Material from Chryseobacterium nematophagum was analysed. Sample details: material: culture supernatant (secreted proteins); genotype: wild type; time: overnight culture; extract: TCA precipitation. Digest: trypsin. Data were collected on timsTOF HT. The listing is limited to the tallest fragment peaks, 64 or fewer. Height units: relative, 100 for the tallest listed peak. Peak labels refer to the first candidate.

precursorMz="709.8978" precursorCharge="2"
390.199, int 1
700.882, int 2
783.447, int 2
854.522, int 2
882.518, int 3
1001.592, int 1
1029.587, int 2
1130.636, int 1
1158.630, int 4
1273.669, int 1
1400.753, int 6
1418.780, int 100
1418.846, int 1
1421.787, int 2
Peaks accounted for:
mz,ion
390.20,y3
700.88,prec-H2O^2+
783.45,b7
854.52,a8
882.52,b8
1001.59,a9
1029.59,b9
1130.64,a10
1158.63,b10
1418.78,prec
Candidate sequences:
- SKRPTVNVFENK (prob. 0.90)
Calculated monoisotopic mass: 1417.7678 Da | Bonds covered: 4 of 11 | Residues the ladder does not order: S1-N7, N11-K12